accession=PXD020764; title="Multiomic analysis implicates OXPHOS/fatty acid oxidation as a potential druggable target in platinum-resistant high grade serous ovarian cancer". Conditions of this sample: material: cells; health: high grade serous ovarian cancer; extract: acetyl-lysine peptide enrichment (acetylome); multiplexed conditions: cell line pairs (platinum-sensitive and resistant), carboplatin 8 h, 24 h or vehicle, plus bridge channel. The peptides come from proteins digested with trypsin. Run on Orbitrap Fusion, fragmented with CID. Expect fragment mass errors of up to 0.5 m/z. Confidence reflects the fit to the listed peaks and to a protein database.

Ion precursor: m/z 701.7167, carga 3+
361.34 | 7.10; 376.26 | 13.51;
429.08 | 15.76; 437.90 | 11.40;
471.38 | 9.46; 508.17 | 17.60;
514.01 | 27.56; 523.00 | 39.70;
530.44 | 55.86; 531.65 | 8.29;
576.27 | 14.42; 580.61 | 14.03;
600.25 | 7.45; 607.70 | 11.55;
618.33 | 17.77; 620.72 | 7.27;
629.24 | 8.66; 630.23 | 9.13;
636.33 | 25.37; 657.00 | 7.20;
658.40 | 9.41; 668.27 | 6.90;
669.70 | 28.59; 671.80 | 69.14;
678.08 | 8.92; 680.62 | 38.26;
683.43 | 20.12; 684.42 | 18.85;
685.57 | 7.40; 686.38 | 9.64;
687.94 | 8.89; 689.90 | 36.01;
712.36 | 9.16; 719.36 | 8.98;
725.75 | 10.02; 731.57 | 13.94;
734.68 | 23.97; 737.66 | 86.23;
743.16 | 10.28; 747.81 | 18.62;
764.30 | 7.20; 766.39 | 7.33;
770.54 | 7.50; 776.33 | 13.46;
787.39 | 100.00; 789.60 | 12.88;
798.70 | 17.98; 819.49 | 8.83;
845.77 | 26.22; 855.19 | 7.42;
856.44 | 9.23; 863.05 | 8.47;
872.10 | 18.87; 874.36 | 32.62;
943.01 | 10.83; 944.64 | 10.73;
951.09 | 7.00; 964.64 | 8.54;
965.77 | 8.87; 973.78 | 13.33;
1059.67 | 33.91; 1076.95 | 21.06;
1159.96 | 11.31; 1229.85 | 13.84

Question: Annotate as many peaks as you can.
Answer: 361.34 -> y2 +WR | 508.17 -> y3 +F | 636.33 -> y4 +Q | 737.66 -> y5 +T | 874.36 -> y6 +H | 437.90 -> y6^2 | 523.00 -> y7^2 +K(ac) | 580.61 -> y8^2 +D | 630.23 -> y9^2 +V | 658.40 -> y10^2 +G | 471.38 -> b2 +(tmt)-QI | 731.57 -> b4 +FL | 944.64 -> b7 +GGV | 1059.67 -> b8 +D | 530.44 -> b8^2 | 1229.85 -> b9 +K(ac) | 798.70 -> b12^2 +HTQ | 872.10 -> b13^2 +F | 719.36 -> y5-H2O | 856.44 -> y6-H2O | 620.72 -> y9-H2O^2 | 600.25 -> b3-H2O | 770.54 -> b5-H2O | 789.60 -> b12-H2O^2 | 863.05 -> b13-H2O^2 | 618.33 -> b3 or y4-H2O | 734.68 -> b11^2 or y12-H2O^2

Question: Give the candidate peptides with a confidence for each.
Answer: (tmt)-QIFLGGVDK(ac)HTQFWR [99%]

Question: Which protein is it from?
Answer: ADP/ATP translocase 3 (SLC25A6, P12236), residues 97 to 111.

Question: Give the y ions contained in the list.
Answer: y2, y3, y4, y5, y6, y7, y8, y9 and y10.

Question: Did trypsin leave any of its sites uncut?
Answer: None present.

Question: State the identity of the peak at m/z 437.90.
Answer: m/z 437.90 corresponds to y6^2, i.e. the last 6 residues (HTQFWR), charge 2+.